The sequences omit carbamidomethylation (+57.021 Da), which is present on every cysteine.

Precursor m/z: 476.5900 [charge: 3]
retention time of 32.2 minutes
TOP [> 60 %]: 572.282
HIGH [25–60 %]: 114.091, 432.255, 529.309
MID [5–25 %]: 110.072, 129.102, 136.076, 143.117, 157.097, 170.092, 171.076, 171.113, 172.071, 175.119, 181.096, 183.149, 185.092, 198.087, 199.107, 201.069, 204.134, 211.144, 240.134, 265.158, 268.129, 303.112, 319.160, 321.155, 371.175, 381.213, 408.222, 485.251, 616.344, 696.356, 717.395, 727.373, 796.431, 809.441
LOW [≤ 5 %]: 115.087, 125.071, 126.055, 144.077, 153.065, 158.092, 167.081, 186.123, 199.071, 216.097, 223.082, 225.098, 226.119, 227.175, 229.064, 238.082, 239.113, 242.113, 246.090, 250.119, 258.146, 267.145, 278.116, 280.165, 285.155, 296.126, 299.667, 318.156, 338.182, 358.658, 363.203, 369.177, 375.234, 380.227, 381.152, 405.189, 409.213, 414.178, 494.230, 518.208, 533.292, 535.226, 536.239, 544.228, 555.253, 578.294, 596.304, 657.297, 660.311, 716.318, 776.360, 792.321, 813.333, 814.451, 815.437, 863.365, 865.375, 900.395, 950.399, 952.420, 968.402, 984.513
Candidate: QSPISTPTSPGSLR, probability 0.90
Theoretical neutral mass: 1426.7416 Da
Precursor mass error: +4.6 ppm
Backbone bonds with an ion: 7 of 13
Assignments:
| m/z | ion |
|---|---|
| 158.092 | y1-NH3+ |
| 175.119 | y1+ |
| 198.087 | b2-H2O+ |
| 199.071 | b2-NH3+ |
| 216.097 | b2+ |
| 240.134 | internal-GSL-H2O |
| 242.113 | internal-SPG |
| 258.146 | internal-GSL |
| 265.158 | y5++ |
| 285.155 | a3+ |
| 296.126 | b3-NH3+ |
| 299.667 | y6-H2O++ |
| 375.234 | y3+ |
| 408.222 | b4-H2O+ |
| 432.255 | y4+ |
| 529.309 | y5+ |
| 596.304 | b6-H2O+ |
| 616.344 | y6+ |
| 717.395 | y7+ |
| 796.431 | y8-H2O+ |
| 984.513 | y10-H2O+ |

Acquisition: Sample source (organism): Homo sapiens. The proteins were cleaved with trypsin. Fragmented using HCD.